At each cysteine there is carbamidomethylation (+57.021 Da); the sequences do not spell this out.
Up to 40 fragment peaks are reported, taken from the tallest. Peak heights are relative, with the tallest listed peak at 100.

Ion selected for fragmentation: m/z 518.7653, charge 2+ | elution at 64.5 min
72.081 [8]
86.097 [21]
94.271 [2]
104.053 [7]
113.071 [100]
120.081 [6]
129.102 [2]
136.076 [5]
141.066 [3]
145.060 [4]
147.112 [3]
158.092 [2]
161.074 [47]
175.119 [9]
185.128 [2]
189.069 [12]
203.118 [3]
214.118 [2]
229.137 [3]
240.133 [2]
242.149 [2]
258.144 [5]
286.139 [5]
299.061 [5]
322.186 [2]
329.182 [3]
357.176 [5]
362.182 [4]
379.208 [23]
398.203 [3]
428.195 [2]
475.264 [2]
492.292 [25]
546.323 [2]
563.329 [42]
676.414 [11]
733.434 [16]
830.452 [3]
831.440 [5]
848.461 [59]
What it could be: {"GMN(+0.98)GLALGFR": 0.99}
Chemical formula: C45H73N13O13S | Precursor error: -1.1 ppm | Matched intensity: 66% | Cleavages seen: 8 of 9 | Protein: Uncharacterized protein (PBR_0173, D8DZW6) | Location: 45-54 | Order not fixed by the main ion series: G1-M2
Fragment annotation:
86.097 → immonium L/I
104.053 → immonium M
120.081 → immonium F
158.092 → y1-NH3
161.074 → a2
175.119 → y1
185.128 → internal-LA
189.069 → b2
242.149 → internal-GLA
286.139 → internal-N(+0.98)GL
322.186 → y2
357.176 → internal-N(+0.98)GLA
362.182 → y3-NH3
379.208 → y3
475.264 → y4-NH3
492.292 → y4
563.329 → y5
676.414 → y6
733.434 → y7
831.440 → y8-NH3
848.461 → y8

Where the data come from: Organism: Segatella baroniae B14. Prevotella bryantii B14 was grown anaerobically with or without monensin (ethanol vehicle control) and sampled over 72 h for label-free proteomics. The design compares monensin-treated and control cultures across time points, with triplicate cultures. For digestion, trypsin was used. The measurements used Q Exactive HF as the mass spectrometer and HCD for fragmentation.